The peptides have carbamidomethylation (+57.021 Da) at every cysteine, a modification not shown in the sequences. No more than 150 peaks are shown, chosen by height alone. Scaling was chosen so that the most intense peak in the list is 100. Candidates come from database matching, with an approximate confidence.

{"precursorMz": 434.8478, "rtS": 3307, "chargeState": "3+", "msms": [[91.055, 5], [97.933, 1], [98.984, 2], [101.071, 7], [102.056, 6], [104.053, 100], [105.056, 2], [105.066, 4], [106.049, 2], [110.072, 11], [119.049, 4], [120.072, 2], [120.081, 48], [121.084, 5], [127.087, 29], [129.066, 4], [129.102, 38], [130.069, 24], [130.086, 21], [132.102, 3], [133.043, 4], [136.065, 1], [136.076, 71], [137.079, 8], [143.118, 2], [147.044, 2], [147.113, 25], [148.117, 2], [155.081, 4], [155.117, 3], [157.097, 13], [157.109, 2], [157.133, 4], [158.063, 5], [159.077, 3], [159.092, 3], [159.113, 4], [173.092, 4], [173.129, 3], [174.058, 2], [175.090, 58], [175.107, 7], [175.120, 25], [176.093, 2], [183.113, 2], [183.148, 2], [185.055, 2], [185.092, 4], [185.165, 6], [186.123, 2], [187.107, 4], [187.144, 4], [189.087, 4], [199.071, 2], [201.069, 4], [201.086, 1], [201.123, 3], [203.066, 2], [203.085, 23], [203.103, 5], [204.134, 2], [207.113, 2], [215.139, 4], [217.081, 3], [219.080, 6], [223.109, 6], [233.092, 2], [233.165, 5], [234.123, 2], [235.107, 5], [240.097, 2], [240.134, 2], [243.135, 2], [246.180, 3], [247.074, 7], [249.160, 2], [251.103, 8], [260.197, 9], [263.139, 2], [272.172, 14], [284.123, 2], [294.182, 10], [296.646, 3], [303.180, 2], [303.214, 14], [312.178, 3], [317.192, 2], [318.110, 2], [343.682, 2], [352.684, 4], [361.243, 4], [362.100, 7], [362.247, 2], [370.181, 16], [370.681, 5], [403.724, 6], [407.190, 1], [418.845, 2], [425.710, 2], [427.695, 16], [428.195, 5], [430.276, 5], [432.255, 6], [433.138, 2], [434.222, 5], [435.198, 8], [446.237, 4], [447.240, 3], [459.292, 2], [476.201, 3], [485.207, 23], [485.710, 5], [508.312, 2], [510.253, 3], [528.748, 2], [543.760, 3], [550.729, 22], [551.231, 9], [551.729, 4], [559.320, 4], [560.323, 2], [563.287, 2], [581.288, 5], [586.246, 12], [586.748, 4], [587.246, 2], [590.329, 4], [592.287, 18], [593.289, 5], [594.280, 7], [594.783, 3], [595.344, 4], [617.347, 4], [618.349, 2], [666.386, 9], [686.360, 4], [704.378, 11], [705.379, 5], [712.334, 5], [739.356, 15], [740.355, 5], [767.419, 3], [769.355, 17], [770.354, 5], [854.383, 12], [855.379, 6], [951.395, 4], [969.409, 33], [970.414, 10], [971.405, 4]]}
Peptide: MAMDDFCEKR, 99%
Chemical formula: C52H83N15O18S3; Calculated monoisotopic mass: 1301.5203 Da; Explained intensity: 47%; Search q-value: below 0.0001; Residues the ladder does not order: none
Peak annotations:
* 175.12 = y1
* 303.21 = y2
* 432.26 = y3
* 592.29 = y4
* 296.65 = y4^2
* 739.36 = y5
* 370.18 = y5^2
* 854.38 = y6
* 427.70 = y6^2
* 969.41 = y7
* 485.21 = y7^2
* 550.73 = y8^2
* 586.25 = y9^2
* 203.09 = b2
* 157.11 = y1-H2O
* 951.40 = y7-H2O
* 476.20 = y7-H2O^2
* 175.09 = a2
* 219.08 = internal-MD-CO
* 247.07 = internal-MD
* 318.11 = internal-AMD
* 362.10 = internal-MDD
* 433.14 = internal-AMDD
* 102.06 = imm. E
* 104.05 = imm. M
* 120.08 = imm. F
* 133.04 = imm. C(cam)
* 105.06 = imm. M isotope
* 121.08 = imm. F isotope
* 176.09 = a2 isotope
* 370.68 = y5^2 isotope
* 428.20 = y6^2 isotope
* 485.71 = y7^2 isotope
* 551.23 = y8^2 isotope
* 551.73 = y8^2 2nd isotope
* 586.75 = y9^2 isotope
* 587.25 = y9^2 2nd isotope
* 593.29 = y4 isotope
* 740.36 = y5 isotope
* 855.38 = y6 isotope
* 970.41 = y7 isotope

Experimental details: Organism(s): Nematostella vectensis. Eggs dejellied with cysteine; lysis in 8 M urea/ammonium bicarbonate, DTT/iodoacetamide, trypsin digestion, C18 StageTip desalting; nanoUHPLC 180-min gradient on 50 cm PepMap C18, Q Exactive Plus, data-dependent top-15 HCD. Protease for the digest: trypsin. Precursors were fragmented using HCD.